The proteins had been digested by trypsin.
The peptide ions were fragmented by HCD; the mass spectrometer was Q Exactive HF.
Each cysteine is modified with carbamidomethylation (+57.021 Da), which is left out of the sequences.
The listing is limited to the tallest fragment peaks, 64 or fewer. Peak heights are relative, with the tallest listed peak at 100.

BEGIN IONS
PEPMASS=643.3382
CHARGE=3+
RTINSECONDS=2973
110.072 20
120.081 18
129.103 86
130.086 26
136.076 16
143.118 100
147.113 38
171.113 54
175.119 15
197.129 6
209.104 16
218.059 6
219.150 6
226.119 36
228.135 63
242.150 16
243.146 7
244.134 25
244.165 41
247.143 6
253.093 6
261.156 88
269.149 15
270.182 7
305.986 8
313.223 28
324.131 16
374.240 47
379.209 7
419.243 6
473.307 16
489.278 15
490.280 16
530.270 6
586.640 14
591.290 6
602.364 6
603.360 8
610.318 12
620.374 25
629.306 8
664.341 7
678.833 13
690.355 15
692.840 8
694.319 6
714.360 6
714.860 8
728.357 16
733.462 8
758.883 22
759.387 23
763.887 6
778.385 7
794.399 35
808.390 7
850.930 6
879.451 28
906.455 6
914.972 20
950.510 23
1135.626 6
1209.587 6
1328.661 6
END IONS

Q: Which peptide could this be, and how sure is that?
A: VAGIAHDEGKGCIFVINK
Confidence: 99%
Competing matches: none found

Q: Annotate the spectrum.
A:
110.072  imm H
120.081  imm F
129.103  y1-H2O+
130.086  y1-NH3+
143.118  a2+
147.113  y1+
171.113  b2+
209.104  internal AH
218.059  internal GC
219.150  internal FV-CO
228.135  b3+
242.150  internal AGI
243.146  y2-H2O+
247.143  internal FV
253.093  internal HD
261.156  y2+
324.131  internal AHD
374.240  y3+
379.209  internal GIAH
473.307  y4+
586.640  y16+++
610.318  y17+++
620.374  y5+
664.341  b7+
690.355  y12++
728.357  b14++
733.462  y6+
758.883  y13++
759.387  y13++ iso1
794.399  y14++
879.451  y16++
906.455  y17-NH3++
914.972  y17++
950.510  y8+
1135.626  y10+